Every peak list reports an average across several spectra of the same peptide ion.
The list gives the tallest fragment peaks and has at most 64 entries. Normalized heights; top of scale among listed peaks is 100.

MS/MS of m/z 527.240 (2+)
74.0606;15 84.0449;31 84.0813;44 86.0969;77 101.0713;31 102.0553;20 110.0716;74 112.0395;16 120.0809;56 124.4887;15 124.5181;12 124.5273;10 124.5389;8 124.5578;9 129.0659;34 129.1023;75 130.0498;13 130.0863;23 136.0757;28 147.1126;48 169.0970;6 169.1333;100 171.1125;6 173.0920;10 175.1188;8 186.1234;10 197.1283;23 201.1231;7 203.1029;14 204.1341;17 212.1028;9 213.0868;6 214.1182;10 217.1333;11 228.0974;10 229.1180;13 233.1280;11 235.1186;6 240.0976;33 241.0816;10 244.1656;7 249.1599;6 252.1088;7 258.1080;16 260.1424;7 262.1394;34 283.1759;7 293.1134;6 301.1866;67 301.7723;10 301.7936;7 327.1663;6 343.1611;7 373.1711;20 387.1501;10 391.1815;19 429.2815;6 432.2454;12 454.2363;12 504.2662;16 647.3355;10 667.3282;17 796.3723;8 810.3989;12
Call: [Acetyl]-SQEYIEDK [very strong]
Intensity explained: 44%; Taxon: Escherichia coli; Order taken from the database: none
Peak labels: y1 (147.1126); y2 (262.1394); y3 (391.1815); y4 (504.2662); y5 (667.3282); y6 (796.3723); b1 (130.0498); b2 (258.1080); b3 (387.1501); y1-H2O (129.1023); y1-NH3 (130.0863); y3-H2O (373.1711); b2-H2O (240.0976); b2-NH3 (241.0816); a1 (102.0553); E-H2O immonium (84.0449); K-NH3 immonium (84.0813); L/I immonium (86.0969); Q immonium (101.0713); Y immonium (136.0757)

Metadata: Material from Escherichia coli was analysed. The fragmentation method was HCD.